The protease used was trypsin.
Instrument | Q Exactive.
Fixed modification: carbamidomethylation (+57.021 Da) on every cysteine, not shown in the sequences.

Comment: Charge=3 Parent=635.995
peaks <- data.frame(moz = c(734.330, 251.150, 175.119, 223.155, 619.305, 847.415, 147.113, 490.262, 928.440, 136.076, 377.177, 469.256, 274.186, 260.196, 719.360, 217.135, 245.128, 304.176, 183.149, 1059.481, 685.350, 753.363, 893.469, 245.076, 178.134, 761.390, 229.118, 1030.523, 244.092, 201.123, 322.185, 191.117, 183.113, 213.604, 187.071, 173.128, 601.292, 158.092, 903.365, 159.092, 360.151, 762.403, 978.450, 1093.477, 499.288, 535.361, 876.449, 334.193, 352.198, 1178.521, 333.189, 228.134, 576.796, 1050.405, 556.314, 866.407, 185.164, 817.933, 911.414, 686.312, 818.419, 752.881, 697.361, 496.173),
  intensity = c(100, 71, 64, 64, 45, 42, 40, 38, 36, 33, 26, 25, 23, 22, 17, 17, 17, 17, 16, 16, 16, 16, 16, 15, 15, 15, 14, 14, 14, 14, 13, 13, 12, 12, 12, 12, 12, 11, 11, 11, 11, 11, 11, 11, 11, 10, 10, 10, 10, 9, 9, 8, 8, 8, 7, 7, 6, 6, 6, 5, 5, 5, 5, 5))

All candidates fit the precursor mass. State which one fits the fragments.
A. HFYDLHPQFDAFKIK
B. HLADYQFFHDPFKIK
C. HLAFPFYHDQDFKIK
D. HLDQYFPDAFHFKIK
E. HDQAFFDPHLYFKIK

HLAFPFYHDQDFKIK, candidate C. Ion types: b and y; matched: 4 for A, 6 for B, 11 for C, 5 for D and 4 for E.

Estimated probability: 0.99
Peak identities: 136.08 imm Y, 147.11 y1, 223.16 a2, 251.15 b2, 260.20 y2, 304.18 b3-H2O, 322.19 b3, 469.26 b4, 535.36 y4, 686.31 b11 2+, 719.36 y11 2+, 876.45 b7, 893.47 y7, 1030.52 y8
Probable co-eluting peptide: KQELGEQDMIDELSDR/3 at m/z 635.97, with 175.12 y1, 377.18 y3, 490.26 y4, 499.29 b4, 619.31 y5, 685.35 b6, 734.33 y6, 847.42 y7, 928.44 b8, 978.45 y8, 1059.48 b9, 1093.48 y9